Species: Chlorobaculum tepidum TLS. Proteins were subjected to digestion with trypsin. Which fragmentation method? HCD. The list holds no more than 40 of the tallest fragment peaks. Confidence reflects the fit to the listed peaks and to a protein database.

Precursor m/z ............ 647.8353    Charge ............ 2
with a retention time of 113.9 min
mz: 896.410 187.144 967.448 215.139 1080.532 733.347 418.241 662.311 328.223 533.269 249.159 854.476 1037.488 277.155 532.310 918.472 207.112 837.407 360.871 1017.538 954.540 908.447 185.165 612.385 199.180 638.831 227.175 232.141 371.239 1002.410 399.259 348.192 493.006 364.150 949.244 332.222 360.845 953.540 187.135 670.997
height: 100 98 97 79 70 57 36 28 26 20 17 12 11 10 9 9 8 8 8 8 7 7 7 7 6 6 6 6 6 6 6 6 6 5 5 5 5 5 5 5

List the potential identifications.
TLLAYAEDSVGR
Conf.: 0.99

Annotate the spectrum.
187.144 a_2, 199.180 internal LL-CO, 215.139 b_2, 227.175 internal LL, 232.141 y_2, 328.223 b_3, 348.192 internal LAY, 364.150 internal YAE, 399.259 b_4, 418.241 y_4, 533.269 y_5, 638.831 precursor-H2O^2, 662.311 y_6, 733.347 y_7, 896.410 y_8, 967.448 y_9, 1080.532 y_10

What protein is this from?
Magnesium transporter MgtE (mgtE, Q8KBD4), residues 123 to 134.

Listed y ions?
y2, y4, y5, y6, y7, y8, y9 and y10.